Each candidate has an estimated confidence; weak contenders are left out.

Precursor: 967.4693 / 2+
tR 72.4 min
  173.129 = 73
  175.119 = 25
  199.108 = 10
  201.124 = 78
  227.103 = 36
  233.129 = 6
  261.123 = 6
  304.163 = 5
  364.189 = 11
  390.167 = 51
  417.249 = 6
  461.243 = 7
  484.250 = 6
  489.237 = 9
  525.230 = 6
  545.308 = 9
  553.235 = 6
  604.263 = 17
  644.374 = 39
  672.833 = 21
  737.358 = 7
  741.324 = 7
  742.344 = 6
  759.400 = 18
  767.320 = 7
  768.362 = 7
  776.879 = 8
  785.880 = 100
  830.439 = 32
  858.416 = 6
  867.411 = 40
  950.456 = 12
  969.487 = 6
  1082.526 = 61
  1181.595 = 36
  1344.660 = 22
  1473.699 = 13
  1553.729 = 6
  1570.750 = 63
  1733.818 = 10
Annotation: 175.119 y1 +R, 304.163 y2 +E, 417.249 y3 +L, 545.308 y4 +Q, 644.374 y5 +V, 759.400 y6 +D, 830.439 y7 +A, 484.250 y8++ +H, 1082.526 y9 +D, 1181.595 y10 +V, 1344.660 y11 +Y, 672.833 y11++, 1473.699 y12 +E, 737.358 y12++, 1570.750 y13 +P, 785.880 y13++, 1733.818 y14 +Y, 867.411 y14++, 201.124 b2 +TV, 364.189 b3 +Y, 461.243 b4 +P, 1553.729 y13-NH3, 776.879 y13-H2O++, 858.416 y14-H2O++, 173.129 a2, 199.108 int(PE-CO), 227.103 int(PE), 233.129 int(YP-CO), 261.123 int(YP), 390.167 int(YPE), 489.237 int(VYPE), 553.235 int(YPEY), 604.263 int(PEYVD), 741.324 int(PEYVDH)
Best candidate: TVYPEYVDHADVQLER
Estimated probability: 99%
PTMs: none; Chemical formula: C86H128N22O29; Monoisotopic mass: 1932.9218 Da; Precursor mass error: +1.2 ppm; Intensity explained: 95%; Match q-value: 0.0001

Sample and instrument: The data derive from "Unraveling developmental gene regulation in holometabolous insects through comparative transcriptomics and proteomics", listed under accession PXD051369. Derived from Bombyx mori. Sample conditions: material: whole animal; time: egg, freshly laid (white); stage: egg. The sample was digested using trypsin. Instrument: Orbitrap Exploris 480 (fragmentation by HCD).